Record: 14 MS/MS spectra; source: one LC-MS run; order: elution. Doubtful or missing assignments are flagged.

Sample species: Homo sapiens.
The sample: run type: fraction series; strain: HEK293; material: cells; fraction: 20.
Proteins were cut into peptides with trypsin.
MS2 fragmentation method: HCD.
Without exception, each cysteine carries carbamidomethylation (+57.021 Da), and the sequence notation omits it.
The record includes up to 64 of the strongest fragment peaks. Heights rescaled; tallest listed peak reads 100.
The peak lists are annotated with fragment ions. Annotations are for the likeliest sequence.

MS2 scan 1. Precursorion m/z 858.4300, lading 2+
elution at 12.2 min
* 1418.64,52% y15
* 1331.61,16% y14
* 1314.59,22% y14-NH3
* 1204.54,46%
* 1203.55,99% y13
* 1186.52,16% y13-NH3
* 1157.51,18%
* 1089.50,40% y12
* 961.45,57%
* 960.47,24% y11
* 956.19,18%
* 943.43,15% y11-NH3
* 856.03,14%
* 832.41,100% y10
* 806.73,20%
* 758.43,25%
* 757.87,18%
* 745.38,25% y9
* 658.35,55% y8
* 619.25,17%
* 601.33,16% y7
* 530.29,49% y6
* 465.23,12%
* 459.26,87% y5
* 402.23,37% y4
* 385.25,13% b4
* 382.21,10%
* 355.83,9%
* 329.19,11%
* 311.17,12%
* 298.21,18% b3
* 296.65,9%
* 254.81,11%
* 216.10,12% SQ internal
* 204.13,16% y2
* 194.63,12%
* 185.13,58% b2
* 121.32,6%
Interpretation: LALSQNQ(+0.98)QSSGAAGPTGK
Reliability: 55%
Lower-ranked matches: LALSQNQQ(+0.98)SSGAAGPTGK [40%]
Too few site-determining ions to place the modification firmly.
Species: Homo sapiens

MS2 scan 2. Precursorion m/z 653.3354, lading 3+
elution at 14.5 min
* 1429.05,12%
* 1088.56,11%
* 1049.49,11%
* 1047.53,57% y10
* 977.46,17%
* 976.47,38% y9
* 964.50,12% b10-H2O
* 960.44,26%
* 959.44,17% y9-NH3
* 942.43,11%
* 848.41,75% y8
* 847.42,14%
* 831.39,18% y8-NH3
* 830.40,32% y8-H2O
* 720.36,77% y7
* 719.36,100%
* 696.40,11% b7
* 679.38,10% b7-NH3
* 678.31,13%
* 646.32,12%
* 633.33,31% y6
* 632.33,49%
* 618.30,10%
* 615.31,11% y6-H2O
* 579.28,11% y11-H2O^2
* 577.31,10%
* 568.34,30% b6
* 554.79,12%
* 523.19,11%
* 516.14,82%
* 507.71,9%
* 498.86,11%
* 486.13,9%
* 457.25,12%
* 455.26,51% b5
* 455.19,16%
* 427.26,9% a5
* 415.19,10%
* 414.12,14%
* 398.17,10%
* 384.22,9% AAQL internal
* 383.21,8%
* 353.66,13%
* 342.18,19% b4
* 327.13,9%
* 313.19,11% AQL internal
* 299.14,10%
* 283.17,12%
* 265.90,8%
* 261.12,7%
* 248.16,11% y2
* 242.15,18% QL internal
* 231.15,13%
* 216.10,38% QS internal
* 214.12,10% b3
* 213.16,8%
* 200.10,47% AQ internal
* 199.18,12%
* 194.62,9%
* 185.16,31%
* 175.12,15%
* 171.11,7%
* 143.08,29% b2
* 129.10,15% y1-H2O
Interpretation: AAAQLLQSQAQQSGAQ(+0.98)QTK
Reliability: 45%
Lower-ranked matches: AAAQLLQSQAQQSGAQQ(+0.98)TK [35%]; AAAQLLQSQAQQ(+0.98)SGAQQTK [15%]
Too few site-determining ions to place the modification firmly.
Species: Homo sapiens

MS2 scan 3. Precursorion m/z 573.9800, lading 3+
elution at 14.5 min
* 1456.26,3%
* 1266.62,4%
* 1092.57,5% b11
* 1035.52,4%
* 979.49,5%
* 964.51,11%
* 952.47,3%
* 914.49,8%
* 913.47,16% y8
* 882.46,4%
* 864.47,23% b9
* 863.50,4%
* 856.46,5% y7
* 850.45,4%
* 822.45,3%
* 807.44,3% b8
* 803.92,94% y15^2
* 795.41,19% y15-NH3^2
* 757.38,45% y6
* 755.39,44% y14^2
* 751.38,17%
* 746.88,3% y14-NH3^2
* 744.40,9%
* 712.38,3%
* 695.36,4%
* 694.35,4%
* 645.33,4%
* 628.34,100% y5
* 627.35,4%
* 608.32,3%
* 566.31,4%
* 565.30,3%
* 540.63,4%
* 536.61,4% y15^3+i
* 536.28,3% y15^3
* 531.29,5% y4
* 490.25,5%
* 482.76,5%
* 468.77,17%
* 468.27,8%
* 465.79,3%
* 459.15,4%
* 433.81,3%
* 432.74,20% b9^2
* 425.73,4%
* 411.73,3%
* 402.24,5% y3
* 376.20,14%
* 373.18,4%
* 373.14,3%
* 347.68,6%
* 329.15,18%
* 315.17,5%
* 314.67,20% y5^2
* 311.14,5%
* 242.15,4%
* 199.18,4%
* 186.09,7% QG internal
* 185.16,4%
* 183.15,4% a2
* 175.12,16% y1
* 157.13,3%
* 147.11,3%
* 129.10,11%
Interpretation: LPSRPGAQGVEPQ(+0.98)NLR
Reliability: 90%
Species: Homo sapiens

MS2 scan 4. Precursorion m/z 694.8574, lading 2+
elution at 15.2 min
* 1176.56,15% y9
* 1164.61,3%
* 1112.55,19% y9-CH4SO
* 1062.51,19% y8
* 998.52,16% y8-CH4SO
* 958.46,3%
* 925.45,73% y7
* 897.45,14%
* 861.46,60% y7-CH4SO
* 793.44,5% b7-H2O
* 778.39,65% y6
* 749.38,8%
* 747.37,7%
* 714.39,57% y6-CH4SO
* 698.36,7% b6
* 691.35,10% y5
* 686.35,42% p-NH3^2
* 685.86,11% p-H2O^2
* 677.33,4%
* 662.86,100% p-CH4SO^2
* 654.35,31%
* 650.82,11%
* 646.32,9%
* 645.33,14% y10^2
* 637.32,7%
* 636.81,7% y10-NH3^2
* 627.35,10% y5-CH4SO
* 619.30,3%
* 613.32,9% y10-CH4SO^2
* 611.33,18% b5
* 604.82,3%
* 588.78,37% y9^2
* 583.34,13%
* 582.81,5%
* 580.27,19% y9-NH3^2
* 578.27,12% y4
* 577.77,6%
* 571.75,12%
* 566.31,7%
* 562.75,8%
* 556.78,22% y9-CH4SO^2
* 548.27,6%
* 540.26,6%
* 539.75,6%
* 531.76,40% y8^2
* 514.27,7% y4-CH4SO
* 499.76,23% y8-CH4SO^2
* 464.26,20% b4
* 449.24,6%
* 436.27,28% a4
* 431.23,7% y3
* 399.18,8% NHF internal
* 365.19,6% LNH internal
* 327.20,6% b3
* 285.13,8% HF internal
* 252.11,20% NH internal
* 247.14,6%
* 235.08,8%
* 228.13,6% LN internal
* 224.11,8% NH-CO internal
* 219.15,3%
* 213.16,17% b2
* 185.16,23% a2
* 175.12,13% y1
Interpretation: VLNHFSIM(+15.99)QQR
Reliability: 99%
Species: Homo sapiens

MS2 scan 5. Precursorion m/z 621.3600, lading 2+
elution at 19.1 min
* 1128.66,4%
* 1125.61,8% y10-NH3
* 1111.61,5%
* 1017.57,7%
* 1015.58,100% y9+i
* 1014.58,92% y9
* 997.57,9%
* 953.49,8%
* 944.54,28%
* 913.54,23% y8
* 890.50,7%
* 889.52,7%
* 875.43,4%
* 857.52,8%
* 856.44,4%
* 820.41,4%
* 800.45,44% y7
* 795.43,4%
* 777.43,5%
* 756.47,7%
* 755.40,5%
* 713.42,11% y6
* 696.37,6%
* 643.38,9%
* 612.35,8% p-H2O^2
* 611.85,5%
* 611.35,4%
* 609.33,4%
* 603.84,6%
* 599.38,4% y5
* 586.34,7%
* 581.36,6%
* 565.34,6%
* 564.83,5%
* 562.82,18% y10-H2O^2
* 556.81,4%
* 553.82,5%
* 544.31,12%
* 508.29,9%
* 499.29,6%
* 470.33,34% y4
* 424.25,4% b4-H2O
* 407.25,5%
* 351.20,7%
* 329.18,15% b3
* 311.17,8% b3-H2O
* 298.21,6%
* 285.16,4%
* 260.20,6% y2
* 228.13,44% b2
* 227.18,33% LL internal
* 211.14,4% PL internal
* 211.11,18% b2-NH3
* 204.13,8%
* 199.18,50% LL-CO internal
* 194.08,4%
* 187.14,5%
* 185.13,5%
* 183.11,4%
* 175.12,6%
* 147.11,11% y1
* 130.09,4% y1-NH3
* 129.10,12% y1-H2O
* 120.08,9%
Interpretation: VQTLSNQ(+0.98)PLLK
Reliability: 85%
Lower-ranked matches: VQTLSN(+0.98)QPLLK [10%]
Too few site-determining ions to place the modification firmly.
Species: Homo sapiens

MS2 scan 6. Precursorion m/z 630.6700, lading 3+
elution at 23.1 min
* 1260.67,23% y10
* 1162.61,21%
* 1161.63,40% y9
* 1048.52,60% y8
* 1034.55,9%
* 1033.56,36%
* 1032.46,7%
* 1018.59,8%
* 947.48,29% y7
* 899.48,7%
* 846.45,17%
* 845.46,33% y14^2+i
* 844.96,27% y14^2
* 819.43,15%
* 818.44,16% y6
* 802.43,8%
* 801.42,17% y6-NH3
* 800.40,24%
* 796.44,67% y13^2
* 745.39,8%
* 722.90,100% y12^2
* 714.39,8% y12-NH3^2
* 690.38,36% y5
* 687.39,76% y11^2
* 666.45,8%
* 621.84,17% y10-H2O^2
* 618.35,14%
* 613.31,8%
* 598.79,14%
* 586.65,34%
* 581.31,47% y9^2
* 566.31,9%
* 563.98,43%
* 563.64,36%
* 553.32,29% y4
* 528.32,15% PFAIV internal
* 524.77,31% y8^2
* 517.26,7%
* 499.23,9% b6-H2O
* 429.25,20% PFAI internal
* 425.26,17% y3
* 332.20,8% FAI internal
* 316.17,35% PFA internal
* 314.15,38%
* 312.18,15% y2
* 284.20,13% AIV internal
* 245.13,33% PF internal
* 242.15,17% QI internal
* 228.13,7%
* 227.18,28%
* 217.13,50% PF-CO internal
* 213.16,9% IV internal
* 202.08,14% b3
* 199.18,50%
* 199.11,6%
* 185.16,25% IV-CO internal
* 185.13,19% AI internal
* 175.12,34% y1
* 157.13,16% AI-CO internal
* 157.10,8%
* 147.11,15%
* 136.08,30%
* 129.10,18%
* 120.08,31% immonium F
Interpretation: GGSPFAIVITQ(+0.98)QHQIHR
Reliability: 80%
Lower-ranked matches: GGSPFAIVITQQ(+0.98)HQIHR [20%]
Too few site-determining ions to place the modification firmly.
Species: Homo sapiens

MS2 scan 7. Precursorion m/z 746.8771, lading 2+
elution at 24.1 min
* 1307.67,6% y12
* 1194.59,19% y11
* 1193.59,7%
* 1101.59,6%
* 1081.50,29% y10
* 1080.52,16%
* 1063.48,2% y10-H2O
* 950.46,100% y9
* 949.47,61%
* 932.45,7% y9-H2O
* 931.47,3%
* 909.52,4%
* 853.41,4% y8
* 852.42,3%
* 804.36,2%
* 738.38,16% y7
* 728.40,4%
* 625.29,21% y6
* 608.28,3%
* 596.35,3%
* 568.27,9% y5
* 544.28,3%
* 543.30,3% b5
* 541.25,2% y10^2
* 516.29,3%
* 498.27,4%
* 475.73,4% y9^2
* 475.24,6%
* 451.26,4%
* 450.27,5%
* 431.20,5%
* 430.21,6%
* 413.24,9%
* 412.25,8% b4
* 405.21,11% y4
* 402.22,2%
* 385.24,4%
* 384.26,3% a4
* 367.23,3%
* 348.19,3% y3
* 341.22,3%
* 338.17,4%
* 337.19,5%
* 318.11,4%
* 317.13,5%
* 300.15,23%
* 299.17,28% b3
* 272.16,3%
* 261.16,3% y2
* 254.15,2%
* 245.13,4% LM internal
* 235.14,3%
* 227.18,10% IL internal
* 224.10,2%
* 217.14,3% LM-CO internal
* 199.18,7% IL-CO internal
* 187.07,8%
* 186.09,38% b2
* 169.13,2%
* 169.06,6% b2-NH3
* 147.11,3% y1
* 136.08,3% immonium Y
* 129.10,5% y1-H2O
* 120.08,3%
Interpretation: GQILMPN(+0.98)IGYGSNK
Reliability: 99%
Species: Homo sapiens

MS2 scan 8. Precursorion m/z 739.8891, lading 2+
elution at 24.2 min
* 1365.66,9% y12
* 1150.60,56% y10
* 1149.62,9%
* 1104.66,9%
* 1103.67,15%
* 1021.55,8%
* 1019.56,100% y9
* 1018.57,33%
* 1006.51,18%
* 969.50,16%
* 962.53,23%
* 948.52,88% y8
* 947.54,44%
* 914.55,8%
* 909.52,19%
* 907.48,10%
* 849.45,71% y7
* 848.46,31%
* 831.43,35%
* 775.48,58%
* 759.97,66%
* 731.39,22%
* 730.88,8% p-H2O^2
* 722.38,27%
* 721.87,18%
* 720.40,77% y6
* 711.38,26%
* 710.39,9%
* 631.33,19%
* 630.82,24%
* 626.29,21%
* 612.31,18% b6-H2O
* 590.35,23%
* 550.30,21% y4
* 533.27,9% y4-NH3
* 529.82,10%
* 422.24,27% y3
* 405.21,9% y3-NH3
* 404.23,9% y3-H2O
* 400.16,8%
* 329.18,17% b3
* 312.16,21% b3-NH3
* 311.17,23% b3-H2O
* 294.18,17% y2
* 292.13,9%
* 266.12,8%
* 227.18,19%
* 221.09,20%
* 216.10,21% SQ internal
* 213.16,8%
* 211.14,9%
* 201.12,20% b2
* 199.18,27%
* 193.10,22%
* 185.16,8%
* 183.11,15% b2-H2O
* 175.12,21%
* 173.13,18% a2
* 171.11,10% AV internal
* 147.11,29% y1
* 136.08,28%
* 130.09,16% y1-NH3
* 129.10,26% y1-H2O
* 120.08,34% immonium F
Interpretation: LSQMAVQ(+0.98)GLQQFK
Reliability: 99%
Species: Homo sapiens

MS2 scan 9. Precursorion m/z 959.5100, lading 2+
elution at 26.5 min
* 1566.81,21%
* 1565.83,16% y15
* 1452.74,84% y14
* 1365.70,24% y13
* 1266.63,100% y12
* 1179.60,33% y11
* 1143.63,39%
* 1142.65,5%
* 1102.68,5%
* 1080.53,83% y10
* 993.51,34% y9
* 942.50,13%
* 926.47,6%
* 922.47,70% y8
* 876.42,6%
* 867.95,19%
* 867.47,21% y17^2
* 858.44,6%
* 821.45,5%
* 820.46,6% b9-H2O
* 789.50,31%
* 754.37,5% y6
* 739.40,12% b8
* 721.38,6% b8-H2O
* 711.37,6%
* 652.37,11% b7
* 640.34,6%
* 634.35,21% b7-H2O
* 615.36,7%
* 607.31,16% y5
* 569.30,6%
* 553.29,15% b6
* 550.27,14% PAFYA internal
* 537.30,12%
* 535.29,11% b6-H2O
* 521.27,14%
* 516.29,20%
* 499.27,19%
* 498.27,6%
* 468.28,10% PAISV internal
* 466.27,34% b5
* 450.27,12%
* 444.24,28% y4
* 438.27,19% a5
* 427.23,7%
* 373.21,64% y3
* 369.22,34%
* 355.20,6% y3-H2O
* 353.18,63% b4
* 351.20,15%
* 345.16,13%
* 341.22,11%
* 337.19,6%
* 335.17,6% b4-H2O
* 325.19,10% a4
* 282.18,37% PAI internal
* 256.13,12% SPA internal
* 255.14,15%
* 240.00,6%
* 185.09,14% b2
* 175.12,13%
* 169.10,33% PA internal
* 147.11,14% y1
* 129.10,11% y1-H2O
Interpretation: PSPAISVSVSAPAFYAPQ(+0.98)K
Reliability: 90%
Species: Homo sapiens

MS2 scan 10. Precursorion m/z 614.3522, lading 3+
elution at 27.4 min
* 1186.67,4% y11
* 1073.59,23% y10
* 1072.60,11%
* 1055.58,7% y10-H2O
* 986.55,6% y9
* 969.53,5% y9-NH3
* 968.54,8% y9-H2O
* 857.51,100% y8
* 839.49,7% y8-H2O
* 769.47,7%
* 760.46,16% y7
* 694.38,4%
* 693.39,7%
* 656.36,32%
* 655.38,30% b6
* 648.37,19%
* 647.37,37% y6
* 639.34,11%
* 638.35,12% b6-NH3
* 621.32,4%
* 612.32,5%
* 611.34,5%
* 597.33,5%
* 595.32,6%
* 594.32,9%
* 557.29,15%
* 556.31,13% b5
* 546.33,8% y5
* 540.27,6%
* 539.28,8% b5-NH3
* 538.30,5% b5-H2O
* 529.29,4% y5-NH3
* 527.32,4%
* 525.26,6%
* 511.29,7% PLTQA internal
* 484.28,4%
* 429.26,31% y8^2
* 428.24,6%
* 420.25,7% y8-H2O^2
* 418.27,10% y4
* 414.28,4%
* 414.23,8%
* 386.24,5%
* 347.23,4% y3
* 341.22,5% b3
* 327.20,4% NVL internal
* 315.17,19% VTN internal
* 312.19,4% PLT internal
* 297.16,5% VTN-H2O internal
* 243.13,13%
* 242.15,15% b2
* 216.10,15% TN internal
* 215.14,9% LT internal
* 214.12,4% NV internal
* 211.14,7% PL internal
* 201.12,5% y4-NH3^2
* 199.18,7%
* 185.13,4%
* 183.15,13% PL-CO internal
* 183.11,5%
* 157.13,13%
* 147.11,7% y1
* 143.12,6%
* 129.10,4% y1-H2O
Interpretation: LQVTNVLSQ(+0.98)PLTQATVK
Reliability: 98%
Species: Homo sapiens

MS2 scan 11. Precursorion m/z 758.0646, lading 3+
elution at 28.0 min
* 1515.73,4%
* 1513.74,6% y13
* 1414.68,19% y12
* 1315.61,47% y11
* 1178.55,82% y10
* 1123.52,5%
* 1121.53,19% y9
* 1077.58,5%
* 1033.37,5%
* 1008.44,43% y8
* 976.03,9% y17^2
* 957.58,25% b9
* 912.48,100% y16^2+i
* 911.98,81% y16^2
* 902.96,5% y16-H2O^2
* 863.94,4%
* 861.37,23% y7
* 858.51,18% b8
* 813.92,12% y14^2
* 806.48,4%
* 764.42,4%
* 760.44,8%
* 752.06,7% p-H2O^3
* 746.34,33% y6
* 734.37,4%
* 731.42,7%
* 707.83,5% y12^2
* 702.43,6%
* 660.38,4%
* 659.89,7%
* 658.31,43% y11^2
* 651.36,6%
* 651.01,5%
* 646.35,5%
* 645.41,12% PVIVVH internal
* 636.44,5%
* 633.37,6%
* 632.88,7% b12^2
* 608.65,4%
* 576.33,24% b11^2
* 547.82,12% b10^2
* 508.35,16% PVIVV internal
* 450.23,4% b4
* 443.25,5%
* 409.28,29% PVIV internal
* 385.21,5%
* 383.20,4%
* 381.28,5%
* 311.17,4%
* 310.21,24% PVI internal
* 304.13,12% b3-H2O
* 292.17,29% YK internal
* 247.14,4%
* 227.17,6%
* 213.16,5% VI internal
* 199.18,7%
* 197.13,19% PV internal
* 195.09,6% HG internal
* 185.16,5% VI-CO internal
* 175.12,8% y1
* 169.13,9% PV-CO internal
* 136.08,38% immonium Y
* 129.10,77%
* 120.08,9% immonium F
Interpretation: ASYKPVIVVHGLFDSSYSFR
Reliability: 99%
Species: Homo sapiens

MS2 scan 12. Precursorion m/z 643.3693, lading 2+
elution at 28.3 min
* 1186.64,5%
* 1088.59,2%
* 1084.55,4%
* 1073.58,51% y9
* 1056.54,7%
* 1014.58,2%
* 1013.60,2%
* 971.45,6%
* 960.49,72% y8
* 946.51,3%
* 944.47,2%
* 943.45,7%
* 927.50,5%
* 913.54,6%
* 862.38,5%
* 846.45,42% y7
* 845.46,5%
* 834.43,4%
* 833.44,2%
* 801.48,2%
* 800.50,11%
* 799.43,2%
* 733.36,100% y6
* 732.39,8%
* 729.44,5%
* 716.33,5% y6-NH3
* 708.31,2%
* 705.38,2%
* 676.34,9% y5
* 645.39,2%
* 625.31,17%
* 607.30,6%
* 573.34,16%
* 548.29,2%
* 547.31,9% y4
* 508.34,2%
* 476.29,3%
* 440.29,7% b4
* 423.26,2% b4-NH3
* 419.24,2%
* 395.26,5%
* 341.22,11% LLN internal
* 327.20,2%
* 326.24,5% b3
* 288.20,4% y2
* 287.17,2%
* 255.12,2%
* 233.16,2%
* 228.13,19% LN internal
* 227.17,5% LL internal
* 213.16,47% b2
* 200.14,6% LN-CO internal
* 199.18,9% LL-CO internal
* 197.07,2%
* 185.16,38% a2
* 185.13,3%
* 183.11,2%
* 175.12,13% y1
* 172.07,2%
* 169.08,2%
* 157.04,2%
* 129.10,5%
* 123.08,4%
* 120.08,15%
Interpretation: VLLNIGQ(+0.98)QMLR
Reliability: 70%
Lower-ranked matches: VLLNIGQQ(+0.98)MLR [30%]
Too few site-determining ions to place the modification firmly.
Species: Homo sapiens

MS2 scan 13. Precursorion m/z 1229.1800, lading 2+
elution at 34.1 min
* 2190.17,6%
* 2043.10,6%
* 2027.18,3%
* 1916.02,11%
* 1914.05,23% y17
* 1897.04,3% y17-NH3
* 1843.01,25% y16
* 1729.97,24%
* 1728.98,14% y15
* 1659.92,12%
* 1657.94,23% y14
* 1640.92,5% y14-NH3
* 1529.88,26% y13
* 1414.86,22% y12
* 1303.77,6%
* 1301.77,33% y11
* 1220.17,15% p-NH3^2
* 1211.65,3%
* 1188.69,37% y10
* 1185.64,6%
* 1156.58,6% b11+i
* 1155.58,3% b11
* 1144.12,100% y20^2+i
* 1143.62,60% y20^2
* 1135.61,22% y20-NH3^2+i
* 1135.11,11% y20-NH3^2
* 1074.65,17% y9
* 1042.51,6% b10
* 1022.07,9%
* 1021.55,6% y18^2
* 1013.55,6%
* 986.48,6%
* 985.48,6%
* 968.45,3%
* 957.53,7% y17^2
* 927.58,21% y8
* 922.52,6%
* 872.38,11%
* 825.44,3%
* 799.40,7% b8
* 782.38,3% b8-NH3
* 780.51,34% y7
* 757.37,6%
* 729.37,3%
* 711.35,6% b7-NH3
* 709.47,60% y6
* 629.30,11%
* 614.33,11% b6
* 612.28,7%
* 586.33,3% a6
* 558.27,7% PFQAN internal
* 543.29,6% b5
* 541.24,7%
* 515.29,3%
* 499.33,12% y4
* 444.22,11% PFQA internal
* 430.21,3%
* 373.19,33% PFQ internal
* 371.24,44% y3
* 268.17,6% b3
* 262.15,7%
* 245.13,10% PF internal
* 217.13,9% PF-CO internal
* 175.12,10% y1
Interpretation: GLPFQANAQDIINFFAPLKPVR at M+1
Reliability: 90%
Species: Homo sapiens

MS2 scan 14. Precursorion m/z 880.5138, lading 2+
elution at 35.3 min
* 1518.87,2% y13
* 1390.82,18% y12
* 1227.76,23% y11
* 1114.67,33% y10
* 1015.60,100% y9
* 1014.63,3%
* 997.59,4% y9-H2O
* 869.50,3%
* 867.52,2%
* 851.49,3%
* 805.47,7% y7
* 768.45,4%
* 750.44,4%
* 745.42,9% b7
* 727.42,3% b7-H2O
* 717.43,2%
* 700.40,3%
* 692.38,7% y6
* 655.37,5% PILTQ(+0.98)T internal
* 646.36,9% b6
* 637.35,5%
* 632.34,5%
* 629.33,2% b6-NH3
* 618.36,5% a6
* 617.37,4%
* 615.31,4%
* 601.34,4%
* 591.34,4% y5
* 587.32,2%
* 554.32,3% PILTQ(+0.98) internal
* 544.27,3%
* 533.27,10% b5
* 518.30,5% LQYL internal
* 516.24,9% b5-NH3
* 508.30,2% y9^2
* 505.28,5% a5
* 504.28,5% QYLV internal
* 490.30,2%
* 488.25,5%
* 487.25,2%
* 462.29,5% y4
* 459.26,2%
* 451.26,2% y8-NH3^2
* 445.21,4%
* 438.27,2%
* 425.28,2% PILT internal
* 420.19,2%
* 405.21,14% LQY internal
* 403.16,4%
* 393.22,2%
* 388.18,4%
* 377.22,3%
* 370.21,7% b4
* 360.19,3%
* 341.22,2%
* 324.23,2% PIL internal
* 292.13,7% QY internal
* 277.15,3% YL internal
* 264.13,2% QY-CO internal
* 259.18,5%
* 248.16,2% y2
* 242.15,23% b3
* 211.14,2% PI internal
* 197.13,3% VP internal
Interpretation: GALQYLVPILTQ(+0.98)TLTK
Reliability: 99%
Species: Homo sapiens